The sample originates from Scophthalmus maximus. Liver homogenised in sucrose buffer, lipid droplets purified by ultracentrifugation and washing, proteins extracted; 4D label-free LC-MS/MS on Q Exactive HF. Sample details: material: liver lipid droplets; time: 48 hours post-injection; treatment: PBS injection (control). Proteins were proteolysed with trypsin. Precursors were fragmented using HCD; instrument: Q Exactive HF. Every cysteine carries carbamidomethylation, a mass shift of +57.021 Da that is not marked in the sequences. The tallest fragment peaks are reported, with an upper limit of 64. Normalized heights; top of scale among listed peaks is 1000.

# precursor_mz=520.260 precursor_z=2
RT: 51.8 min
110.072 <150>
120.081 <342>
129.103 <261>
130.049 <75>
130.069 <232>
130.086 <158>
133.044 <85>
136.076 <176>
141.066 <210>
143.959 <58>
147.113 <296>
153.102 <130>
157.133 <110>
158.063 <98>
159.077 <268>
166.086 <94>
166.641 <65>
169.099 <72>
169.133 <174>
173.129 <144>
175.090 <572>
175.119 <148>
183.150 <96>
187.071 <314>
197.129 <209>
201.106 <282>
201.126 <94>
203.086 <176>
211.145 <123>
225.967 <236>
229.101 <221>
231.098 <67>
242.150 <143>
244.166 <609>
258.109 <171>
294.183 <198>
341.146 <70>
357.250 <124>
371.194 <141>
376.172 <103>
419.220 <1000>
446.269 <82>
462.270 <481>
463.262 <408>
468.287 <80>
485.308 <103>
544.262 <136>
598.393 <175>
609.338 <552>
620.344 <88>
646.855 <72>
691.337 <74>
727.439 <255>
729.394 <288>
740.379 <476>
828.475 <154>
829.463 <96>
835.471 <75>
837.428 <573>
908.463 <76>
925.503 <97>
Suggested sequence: MAPMFPAFK (0.99)
PTMs: none
Calculated monoisotopic mass: 1038.5031 Da
Cleavages seen: 7 of 8
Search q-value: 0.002
Peptide ends: one end was not made by the enzyme
Interpreted peaks: [(147.113, "y1"), (294.183, "y2"), (462.270, "y4"), (609.338, "y5"), (740.379, "y6"), (837.428, "y7"), (419.220, "y7++"), (908.463, "y8"), (203.086, "b2"), (129.103, "y1-H2O"), (130.086, "y1-NH3"), (175.090, "a2"), (544.262, "internal PMFPA"), (120.081, "imm. F")]